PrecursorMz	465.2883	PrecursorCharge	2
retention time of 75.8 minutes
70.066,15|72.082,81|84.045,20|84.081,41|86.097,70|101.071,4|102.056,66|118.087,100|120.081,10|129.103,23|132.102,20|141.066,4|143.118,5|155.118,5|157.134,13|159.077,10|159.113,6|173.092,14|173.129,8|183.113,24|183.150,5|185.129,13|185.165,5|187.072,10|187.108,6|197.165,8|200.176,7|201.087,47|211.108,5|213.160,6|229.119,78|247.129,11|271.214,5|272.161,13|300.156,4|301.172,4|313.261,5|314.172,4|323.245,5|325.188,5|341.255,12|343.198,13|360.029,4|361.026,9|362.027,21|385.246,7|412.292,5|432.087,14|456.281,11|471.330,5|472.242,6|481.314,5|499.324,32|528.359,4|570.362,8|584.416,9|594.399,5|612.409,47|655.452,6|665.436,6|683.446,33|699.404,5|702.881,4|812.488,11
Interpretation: KVISALAEV (high)
Modified residues: none; Theoretical neutral mass: 928.5593 Da; Matched intensity: 77%; Bond coverage: 5 of 8; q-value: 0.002; Protein match: Kinesin-like protein KIF1B (KIF1B, O60333); Protein positions: 280-288; Taxon: Homo sapiens; Residues the ladder does not order: K1-I3, S4-A5
Fragment matches: 118.087 y1 | 247.129 y2 | 341.255 b3 | 499.324 b5 | 612.409 b6 | 683.446 b7 | 812.488 b8 | 229.119 y2-H2O | 300.156 y3-H2O | 323.245 b3-H2O | 481.314 b5-H2O | 594.399 b6-H2O | 665.436 b7-H2O | 200.176 a2 | 313.261 a3 | 471.330 a5 | 584.416 a6 | 655.452 a7 | 456.281 precursor-H2O^2 | 141.066 internal SA-H2O | 157.134 internal AL-CO | 159.077 internal SA | 173.092 internal AE-CO | 185.129 internal AL | 185.165 internal VI-CO | 201.087 internal AE | 213.160 internal VI | 272.161 internal ISA | 314.172 internal LAE | 343.198 internal SALA | 385.246 internal ISAL | 72.082 immonium V | 84.045 immonium E-H2O | 84.081 immonium K-NH3 | 86.097 immonium L/I | 102.056 immonium E

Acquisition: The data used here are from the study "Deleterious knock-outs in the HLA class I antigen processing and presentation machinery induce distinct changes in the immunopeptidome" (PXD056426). Source species: Homo sapiens. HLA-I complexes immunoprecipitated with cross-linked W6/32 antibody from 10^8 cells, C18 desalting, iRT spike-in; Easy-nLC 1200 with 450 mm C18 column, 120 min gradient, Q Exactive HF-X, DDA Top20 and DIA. Sample details: strain: HAP1; material: cultured cells; extract: HLA class I immunopeptides (W6/32 immunoprecipitation). Take into account that no protease digestion was applied to these peptides. Fragmentation: HCD.